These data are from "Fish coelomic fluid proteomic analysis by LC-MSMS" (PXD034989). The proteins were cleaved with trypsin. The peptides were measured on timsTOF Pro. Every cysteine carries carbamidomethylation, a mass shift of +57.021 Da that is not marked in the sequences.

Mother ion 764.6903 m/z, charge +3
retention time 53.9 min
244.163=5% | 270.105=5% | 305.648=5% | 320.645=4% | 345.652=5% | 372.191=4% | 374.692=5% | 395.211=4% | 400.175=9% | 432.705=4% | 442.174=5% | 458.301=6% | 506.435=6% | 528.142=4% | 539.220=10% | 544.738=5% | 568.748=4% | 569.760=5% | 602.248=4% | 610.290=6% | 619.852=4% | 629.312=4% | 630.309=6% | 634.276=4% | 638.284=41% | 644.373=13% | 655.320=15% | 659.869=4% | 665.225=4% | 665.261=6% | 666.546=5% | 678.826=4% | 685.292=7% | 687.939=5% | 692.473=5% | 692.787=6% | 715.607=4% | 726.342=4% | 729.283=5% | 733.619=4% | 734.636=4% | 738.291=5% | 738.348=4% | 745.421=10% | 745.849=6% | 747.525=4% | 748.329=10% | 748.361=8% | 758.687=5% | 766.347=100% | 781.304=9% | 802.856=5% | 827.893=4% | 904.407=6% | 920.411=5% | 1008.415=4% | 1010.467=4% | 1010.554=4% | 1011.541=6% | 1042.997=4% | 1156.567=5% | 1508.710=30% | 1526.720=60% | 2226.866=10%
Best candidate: THQDGVQPGDTM[Oxidation]TYTWTIPK [secure, 99%]
Modifications: oxidation on M12 | Monoisotopic mass: 2291.0528 Da | Explained intensity: 59% | Cleavages seen: 11 of 19 | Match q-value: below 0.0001 | Protein: ferroxidase (hephl1a, A0A6P6LAU2) | Observed mass: 2291.049 Da
Identified fragments: 766.347 (b7); 1526.720 (y13); 638.284 (b6); 1508.710 (y13-H2O); 644.373 (y5); 539.220 (b5); 745.421 (y6); 748.329 (b7-H2O); 610.290 (a6); 458.301 (y4); 692.787 (b13^2); 244.163 (y2); 758.687 (parent-H2O^3); 920.411 (b9); 1156.567 (y9); 270.105 (internal PGD); 629.312 (y10^2); 738.348 (a7); 568.748 (b11^2); 827.893 (y14^2)